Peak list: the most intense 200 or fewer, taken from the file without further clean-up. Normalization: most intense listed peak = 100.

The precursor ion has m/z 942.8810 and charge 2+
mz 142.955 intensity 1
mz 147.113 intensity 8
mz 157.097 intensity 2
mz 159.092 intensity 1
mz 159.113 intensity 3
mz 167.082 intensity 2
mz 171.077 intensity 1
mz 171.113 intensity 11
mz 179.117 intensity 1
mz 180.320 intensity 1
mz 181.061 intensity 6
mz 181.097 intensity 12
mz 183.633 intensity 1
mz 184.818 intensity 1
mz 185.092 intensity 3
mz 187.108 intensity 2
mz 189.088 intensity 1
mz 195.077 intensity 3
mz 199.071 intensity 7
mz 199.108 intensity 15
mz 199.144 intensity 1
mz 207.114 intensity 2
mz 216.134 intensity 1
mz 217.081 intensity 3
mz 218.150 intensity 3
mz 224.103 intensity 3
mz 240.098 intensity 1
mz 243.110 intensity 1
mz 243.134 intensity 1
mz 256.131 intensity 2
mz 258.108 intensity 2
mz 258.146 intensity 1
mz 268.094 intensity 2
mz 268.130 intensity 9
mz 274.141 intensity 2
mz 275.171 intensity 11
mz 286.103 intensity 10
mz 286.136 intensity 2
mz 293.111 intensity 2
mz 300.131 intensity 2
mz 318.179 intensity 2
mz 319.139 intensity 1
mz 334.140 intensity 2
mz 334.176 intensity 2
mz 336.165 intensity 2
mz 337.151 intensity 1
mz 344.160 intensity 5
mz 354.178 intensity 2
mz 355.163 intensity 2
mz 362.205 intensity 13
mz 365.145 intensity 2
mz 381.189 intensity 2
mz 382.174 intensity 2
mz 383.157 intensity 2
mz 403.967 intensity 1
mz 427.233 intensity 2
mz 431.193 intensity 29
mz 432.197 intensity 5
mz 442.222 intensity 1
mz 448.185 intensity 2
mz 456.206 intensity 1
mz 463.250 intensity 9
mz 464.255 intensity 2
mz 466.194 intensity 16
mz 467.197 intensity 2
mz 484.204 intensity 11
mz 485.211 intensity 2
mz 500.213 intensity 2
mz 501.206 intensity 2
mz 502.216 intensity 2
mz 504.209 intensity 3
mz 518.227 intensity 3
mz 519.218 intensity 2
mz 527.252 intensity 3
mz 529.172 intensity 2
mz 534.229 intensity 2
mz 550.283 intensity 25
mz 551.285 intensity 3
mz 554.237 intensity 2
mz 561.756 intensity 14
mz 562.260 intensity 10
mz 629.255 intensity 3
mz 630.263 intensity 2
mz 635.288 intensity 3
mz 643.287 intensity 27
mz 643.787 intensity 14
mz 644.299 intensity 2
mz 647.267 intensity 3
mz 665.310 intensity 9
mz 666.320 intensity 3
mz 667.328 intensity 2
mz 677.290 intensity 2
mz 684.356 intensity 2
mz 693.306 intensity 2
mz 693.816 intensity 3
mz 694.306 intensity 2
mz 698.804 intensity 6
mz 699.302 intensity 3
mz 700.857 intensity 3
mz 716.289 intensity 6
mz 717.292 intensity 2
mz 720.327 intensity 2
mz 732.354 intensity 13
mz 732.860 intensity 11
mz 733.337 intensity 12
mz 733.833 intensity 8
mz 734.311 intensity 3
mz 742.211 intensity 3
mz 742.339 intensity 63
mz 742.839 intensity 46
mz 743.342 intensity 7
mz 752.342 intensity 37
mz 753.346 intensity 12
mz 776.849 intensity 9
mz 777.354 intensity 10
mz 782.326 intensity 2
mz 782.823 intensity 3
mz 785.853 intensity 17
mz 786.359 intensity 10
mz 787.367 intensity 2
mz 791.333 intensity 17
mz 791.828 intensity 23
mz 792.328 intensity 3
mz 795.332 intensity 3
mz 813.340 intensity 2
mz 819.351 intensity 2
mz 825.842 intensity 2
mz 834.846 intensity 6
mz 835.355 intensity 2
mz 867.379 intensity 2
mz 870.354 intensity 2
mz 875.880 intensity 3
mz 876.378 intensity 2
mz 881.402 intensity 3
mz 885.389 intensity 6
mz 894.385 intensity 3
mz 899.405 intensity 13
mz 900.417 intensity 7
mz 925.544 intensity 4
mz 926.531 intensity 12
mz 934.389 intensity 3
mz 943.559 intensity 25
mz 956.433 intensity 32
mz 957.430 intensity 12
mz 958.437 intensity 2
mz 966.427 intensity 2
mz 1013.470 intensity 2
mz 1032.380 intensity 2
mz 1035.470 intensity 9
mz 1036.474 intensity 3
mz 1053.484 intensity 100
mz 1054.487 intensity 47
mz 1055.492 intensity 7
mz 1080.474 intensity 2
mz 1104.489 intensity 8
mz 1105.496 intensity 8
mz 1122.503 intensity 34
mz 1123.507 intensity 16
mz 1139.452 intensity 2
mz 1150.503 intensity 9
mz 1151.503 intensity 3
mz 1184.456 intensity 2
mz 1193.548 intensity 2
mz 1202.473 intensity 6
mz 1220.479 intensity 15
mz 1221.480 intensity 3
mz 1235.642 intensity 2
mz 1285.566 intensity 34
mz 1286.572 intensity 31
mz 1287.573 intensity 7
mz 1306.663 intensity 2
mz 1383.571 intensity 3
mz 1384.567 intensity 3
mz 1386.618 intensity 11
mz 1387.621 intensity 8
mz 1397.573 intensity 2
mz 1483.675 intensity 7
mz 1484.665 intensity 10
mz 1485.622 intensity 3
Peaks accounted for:
y1	147.113
y2	218.150
y3	275.171
y4	362.205
y5	463.250
y6	550.283
y7	665.310
y8	752.342
y9	899.405
y10	956.433
y11	1053.484
y11 2+	527.252
y12	1220.479
y15 2+	791.333
y16 2+	834.846
b2	217.081
b5	502.216
y3-NH3	258.146
y9-H2O	881.402
y11-H2O	1035.470
y12-H3PO4	1122.503
y12-H2O	1202.473
y12-H3PO4 2+	561.756
y13-H3PO4	1285.566
y13-H3PO4 2+	643.287
y14-H3PO4	1386.618
y14-H3PO4 2+	693.816
y15-H3PO4	1483.675
y15-H3PO4 2+	742.339
y15-H2O 2+	782.326
y15-NH3 2+	782.823
y16-H3PO4 2+	785.853
y16-H2O 2+	825.842
b2-H2O	199.071
b3-H2O	286.103
b4-H2O	383.157
b5-H2O	484.204
b6-H2O	647.267
b7-H3PO4	734.311
a2	189.088
int SP-CO	157.097
int SP-H2O	167.082
int PT-CO	171.113
int PT-H2O	181.097
int SP	185.092
int PT	199.108
int PGFSD	504.209
int PTYS[Phospho]	529.172
y5 iso1	464.255
b5-H2O iso1	485.211
y6 iso1	551.285
y12-H3PO4 2+ iso1	562.260
y13-H3PO4 2+ iso1	643.787
y15-H3PO4 2+ iso1	742.839
y15-H3PO4 2+ iso2	743.342
y8 iso1	753.346
y16-H3PO4 2+ iso1	786.359
y15 2+ iso1	791.828
y15 2+ iso2	792.328
y10 iso1	957.430
y10 iso2	958.437
y11-H2O iso1	1036.474
y11 iso1	1054.487
y11 iso2	1055.492
y12-H3PO4 iso1	1123.507
y12 iso1	1221.480
y13-H3PO4 iso1	1286.572
y13-H3PO4 iso2	1287.573
y14-H3PO4 iso1	1387.621
Candidate peptides:
* ESSPTYS[Phospho]PGFSDSTSGAK (prob. 0.99)
Modified residues: phosphorylation on S7
Formula: C76H114N19O35P
Matched intensity: 69%
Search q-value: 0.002
Protein match: Microtubule-associated protein 1B (Map1b, P15205)
Species: Rattus norvegicus
Order not fixed by the main ion series: E1-S2, P4-T5

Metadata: Source species: Rattus norvegicus. The study asks how the activated GLP-1 receptor in pancreatic beta cells links to mitochondrial remodelling. Anti-FLAG co-immunoprecipitates from rat INS-1 832/3 cells stably expressing SNAP/FLAG-tagged human GLP-1R were analysed by label-free LC-MS/MS to define receptor interactors under vehicle versus brief agonist stimulation. Recorded for this sample: material: beta cell line (insulinoma cells); extract: anti-FLAG co-immunoprecipitate, on-bead tryptic digest. The digestion used trypsin. Spectra from Q Exactive, fragmentation method HCD.